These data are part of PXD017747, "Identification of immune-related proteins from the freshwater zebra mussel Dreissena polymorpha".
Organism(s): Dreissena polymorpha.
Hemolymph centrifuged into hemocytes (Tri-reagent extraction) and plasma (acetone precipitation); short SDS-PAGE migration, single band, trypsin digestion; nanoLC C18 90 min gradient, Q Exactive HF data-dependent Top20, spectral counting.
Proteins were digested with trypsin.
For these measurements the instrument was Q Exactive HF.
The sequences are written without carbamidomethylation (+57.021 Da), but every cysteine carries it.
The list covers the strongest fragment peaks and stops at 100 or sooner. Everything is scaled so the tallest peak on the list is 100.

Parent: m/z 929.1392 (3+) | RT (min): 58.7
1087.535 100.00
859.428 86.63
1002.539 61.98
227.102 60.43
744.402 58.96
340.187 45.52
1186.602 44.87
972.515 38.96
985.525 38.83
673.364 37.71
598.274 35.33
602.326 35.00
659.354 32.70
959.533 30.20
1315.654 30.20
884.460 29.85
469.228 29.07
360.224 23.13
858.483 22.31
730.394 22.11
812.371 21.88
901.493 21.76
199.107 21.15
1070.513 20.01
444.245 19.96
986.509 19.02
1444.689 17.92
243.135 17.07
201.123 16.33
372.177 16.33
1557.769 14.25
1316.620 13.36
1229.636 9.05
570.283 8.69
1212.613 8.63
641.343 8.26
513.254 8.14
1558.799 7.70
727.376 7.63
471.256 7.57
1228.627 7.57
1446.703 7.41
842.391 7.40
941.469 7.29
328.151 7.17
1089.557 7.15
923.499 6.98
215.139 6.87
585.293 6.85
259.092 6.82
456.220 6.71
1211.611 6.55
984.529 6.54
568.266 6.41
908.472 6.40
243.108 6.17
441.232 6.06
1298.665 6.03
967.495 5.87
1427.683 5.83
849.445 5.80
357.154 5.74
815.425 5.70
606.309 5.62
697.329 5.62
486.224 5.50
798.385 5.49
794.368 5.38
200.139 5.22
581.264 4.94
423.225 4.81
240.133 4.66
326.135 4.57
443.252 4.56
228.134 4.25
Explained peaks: 360.224: y3, 602.326: y5, 673.364: y6, 744.402: y7, 859.428: y8, 972.515: y9, 1087.535: y10, 1186.602: y11, 1315.654: y12, 1444.689: y13, 1557.769: y14, 200.139: b2, 659.354: b6, 730.394: b7, 901.493: b8, 1002.539: b9, 1228.627: b11, 471.256: y4-NH3, 585.293: y5-NH3, 727.376: y7-NH3, 842.391: y8-NH3, 1070.513: y10-NH3, 1427.683: y13-NH3, 441.232: b4-H2O, 641.343: b6-H2O, 884.460: b8-NH3, 984.529: b9-H2O, 985.525: b9-NH3, 1211.611: b11-NH3, 606.309: b11-NH3++, 199.107: int. TP, 201.123: int. TV, 215.139: int. EL-CO, 227.102: int. PE, 243.108: int. NQ, 243.135: int. EL, 259.092: int. EE, 328.151: int. TPE, 340.187: int. PEL, 357.154: int. NQN, 372.177: int. ELE, 456.220: int. NQNV, 469.228: int. PELE, 598.274: int. PELEE, 1212.613: b11-NH3 M+1, 1229.636: b11 M+1
Rank 1: KAQMTVAK[Carbamyl]TPELEEVDIDAANQNVK (very likely)
Modified residues: carbamylation on K8 | Bonds covered: 16 of 24